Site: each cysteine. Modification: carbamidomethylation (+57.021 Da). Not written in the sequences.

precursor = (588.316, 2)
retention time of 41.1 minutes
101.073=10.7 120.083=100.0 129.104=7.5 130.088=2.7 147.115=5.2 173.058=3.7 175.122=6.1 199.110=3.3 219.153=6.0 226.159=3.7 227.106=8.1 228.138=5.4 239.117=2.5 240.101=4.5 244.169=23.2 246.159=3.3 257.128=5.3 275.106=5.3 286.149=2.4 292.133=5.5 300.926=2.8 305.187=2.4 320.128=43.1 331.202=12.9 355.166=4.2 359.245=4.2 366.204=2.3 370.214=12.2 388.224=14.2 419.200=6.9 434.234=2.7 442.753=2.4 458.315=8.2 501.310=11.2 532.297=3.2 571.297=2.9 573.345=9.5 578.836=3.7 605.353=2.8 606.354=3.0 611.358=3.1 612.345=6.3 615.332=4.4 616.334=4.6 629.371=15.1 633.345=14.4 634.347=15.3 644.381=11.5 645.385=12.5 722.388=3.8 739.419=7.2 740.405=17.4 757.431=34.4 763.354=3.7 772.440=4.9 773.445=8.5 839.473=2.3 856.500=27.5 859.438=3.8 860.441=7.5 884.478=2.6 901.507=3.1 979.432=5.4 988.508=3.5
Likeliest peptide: DGFVQQIGSPK
How sure: 0.99
Mods: none; Formula: C52H82N14O17; Calculated monoisotopic mass: 1174.5982 Da; Matched intensity: 65%; Bond coverage: 9 of 10
Ion assignments: [(120.083, "imm(F)"), (320.128, "b3"), (757.431, "y7"), (856.500, "y8"), (244.169, "y2"), (740.405, "y7-NH3"), (629.371, "y6"), (388.224, "y4"), (331.202, "y3"), (370.214, "y4-H2O"), (501.310, "y5"), (101.073, "imm(Q)"), (129.104, "y1-H2O"), (739.419, "y7-H2O"), (419.200, "b4"), (612.345, "y6-NH3"), (292.133, "a3"), (228.138, "int VQ"), (257.128, "int QQ"), (147.115, "y1"), (226.159, "y2-H2O"), (173.058, "b2"), (611.358, "y6-H2O"), (130.088, "y1-NH3"), (839.473, "y8-NH3")]
Likely interfering peptide: FRDLTPEQQADVIAR (3+), giving y1 175.122, y2 246.159, y3 359.245, y4 458.315, b4 532.297, y5 573.345, b5 633.345, y6 644.381, y7 772.440, b7 859.438

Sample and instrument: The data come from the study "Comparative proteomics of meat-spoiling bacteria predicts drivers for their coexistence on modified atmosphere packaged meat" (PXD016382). Conditions of this sample: material: bacterial cells; medium: meat simulation medium; time: exponential growth phase. Proteins were proteolysed with trypsin. Instrument: Q Exactive HF-X (fragmentation by HCD).